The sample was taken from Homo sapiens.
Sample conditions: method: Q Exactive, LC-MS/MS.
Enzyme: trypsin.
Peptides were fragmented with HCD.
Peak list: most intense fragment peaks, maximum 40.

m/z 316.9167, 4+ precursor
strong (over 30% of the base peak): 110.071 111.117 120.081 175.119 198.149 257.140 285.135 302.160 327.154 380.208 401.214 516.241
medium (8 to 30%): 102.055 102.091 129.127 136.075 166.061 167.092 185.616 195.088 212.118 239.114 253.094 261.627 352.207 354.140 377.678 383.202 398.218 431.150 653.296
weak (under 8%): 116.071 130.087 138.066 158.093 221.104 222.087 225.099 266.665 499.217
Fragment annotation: y1 (175.119) | y3 (401.214) | y4 (516.241) | y5 (653.296) | y5^2 (327.154) | y6^2 (377.678) | b2 (285.135) | b3 (398.218) | y1-NH3 (158.093) | y3-H2O (383.202) | y4-NH3 (499.217) | b3-H2O (380.208) | a2 (257.140) | int. TH-H2O (221.104) | int. HD-CO (225.099) | int. TH (239.114) | int. HD (253.094) | int. THD (354.140) | imm E (102.055) | imm H (110.071) | imm F (120.081)
Candidate: HFILTHDPER (99%)
Elemental formula: C57H85N17O16
Theoretical neutral mass: 1263.6360 Da
Precursor mass error: +1.3 ppm
Matched intensity: 67%
From protein: D-amino-acid oxidase (DAO, P14920)
Position in protein: 212-221
Protein's organism: Homo sapiens